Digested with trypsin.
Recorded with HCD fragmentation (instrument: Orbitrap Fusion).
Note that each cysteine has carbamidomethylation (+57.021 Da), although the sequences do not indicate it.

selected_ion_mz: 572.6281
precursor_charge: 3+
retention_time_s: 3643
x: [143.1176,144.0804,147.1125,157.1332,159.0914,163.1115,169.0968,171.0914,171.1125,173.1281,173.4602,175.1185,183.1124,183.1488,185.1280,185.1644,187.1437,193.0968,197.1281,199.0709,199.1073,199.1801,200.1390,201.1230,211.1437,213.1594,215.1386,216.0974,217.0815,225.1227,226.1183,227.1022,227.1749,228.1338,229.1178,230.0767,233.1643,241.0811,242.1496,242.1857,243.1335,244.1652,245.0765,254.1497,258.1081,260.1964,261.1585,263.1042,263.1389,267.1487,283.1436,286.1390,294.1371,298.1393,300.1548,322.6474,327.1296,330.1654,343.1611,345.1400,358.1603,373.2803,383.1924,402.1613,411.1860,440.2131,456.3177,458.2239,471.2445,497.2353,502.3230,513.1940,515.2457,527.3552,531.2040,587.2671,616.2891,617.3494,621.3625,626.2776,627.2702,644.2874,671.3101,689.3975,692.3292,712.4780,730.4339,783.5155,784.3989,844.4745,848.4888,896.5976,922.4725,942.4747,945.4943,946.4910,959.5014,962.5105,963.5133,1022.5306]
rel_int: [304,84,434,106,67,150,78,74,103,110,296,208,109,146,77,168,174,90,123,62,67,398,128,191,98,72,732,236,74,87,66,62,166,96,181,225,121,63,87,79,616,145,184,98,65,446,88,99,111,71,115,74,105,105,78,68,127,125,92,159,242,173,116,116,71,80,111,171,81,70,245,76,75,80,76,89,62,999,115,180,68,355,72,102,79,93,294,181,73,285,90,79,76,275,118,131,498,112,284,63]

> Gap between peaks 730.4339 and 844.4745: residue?
The step is 114.0406; asparagine (N) has residue mass 114.0429 and matches it.

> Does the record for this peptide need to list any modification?
No, none to report.

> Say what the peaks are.
617.3494 [y5+], 215.1386 [a2+], 243.1335 [b2+], 959.5014 [y8+], 260.1964 [y2+], 147.1125 [y1+], 199.1801 [internal IL-CO], 644.2874 [b6+], 143.1176 [internal GI-CO], 730.4339 [y6+], 844.4745 [y7+], 942.4747 [y8-NH3+], 502.3230 [y4+], 358.1603 [internal IDE], 216.0974 [internal SQ], 230.0767 [internal DN], 201.1230 [internal ID-CO], 245.0765 [internal DE], 229.1178 [internal ID], 626.2776 [b6-H2O+], 187.1437 [y3++], 373.2803 [y3+], 458.2239 [b4+], 227.1749 [internal IL], 345.1400 [internal ESQ], 200.1390 [internal NI-CO], 327.1296 [internal ESQ-H2O], 330.1654 [b3+], 402.1613 [internal SQEG], 171.1125 [internal GI], 228.1338 [internal NI], 343.1611 [internal IDN], 587.2671 [b5+], 225.1227 [b2-H2O+], 471.2445 [y8-H2O++], 440.2131 [b4-H2O+], 242.1857 [y2-H2O+], 300.1548 [internal EGI], 286.1390 [internal GID], 217.0815 [internal ES], 258.1081 [internal QE], 616.2891 [a6+], 199.0709 [internal ES-H2O]

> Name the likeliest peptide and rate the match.
IESQEGIDNIDEILK - 99%

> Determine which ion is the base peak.
m/z 617.3494 = y5+; the last 5 residues (DEILK), charge 1+.

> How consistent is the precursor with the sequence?
That is an error of 0.0 ppm, since the calculated m/z is 572.6281.

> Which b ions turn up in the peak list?
b2, b3, b4, b5 and b6.

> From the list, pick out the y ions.
y1, y2, y3, y4, y5, y6, y7 and y8.